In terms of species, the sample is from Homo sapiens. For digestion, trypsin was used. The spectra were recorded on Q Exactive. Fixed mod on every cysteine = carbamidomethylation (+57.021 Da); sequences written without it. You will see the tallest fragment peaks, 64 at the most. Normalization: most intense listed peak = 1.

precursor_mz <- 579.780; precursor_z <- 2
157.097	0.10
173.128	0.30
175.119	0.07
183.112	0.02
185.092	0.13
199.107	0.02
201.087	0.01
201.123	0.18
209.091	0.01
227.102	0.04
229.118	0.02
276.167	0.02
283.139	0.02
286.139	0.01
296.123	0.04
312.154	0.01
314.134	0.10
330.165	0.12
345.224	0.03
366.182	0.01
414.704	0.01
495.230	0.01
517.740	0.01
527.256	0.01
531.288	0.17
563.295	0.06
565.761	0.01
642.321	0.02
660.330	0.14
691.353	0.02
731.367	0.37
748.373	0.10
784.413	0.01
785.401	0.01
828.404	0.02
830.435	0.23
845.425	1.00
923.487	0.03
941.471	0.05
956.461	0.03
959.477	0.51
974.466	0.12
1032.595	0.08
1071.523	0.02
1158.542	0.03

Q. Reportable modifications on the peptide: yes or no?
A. Negative.

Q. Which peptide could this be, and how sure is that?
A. SPEPGQTWTR
Reliability: confident

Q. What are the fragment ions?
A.
mz,ion
175.119,y1
276.167,y2
563.295,y4
691.353,y5
748.373,y6
845.425,y7
974.466,y8
1071.523,y9
185.092,b2
314.134,b3
828.404,y7-NH3
414.704,y7-NH3²⁺
956.461,y8-H2O
527.256,y9-H2O²⁺
296.123,b3-H2O
157.097,a2
286.139,a3
199.107,int PE-CO
209.091,int PE-H2O
227.102,int PE
283.139,int PGQ

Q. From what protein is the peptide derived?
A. Neuroblast differentiation-associated protein AHNAK (AHNAK, Q09666), residues 93 to 102.

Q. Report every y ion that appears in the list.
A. y1, y2, y4, y5, y6, y7, y8 and y9.

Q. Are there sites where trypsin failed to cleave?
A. Zero.

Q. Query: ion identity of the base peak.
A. m/z 845.425 is assigned as y7, that is, the last 7 residues (PGQTWTR), charge 1+.